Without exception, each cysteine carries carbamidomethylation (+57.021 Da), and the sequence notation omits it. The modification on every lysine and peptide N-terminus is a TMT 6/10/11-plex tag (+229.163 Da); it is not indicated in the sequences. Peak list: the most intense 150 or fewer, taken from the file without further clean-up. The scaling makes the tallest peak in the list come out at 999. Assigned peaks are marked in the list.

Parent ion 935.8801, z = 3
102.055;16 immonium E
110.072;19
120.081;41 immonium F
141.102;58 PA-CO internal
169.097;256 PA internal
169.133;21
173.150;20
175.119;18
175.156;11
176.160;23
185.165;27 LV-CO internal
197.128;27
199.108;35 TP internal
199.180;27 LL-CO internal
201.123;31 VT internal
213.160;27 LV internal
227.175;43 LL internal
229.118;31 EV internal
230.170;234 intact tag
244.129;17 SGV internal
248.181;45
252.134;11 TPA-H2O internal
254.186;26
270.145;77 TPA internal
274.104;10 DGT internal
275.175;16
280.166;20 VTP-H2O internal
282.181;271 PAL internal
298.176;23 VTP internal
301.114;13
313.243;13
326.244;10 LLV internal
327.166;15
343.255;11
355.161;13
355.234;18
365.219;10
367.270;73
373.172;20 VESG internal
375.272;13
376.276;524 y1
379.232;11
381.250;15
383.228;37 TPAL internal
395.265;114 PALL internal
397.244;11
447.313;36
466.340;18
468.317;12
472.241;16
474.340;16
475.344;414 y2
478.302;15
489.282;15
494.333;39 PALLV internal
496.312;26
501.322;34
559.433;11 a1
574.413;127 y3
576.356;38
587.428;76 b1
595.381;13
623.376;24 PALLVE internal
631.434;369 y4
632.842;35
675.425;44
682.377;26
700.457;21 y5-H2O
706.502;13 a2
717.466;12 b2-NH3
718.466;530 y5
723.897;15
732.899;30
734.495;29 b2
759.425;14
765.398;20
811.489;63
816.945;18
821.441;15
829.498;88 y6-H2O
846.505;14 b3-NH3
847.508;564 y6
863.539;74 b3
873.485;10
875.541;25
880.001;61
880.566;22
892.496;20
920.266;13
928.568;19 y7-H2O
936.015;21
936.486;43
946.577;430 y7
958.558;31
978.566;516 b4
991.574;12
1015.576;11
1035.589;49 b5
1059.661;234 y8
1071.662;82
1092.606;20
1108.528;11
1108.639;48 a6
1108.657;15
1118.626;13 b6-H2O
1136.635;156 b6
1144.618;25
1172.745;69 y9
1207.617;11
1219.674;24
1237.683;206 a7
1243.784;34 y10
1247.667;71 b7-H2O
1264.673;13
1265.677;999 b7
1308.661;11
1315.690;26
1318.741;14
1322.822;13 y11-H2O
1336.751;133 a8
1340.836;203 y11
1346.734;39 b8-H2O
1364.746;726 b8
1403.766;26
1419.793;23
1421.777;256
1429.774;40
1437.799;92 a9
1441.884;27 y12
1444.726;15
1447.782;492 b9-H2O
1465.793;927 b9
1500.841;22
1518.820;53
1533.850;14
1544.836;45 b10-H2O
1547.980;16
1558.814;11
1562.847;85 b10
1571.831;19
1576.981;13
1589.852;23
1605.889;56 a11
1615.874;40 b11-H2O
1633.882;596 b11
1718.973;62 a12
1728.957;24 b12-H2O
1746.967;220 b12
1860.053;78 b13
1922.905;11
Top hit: KFEDGTEVTPALLVESGVVK (prob. 99%)
Modified residues: only the fixed ones
Chemical formula: C119[13C]12H216N25[15N]3O38
Theoretical neutral mass: 2804.6144 Da
Mass error: +1.5 ppm
Intensity explained: 85%
Bonds covered: 19 of 19
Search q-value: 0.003
From protein: Large ribosomal subunit protein uL15 (rplO, P0A0F5)
Protein positions: 84-103
Organism: Staphylococcus aureus
Termini: one end was not made by the enzyme
Order not fixed by the main ion series: none

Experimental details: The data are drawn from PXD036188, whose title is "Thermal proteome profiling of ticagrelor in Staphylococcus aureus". Organism: Staphylococcus aureus. Two-dimensional thermal proteome profiling (temperature and ticagrelor concentration) was used to find proteins whose stability or abundance changes when Staphylococcus aureus lysate or live cells are exposed to the antiplatelet drug ticagrelor. This was part of a study of drug combinations in Gram-positive bacteria, where ticagrelor synergised with cationic antibiotics. Digest: trypsin. Spectra were acquired on Q Exactive.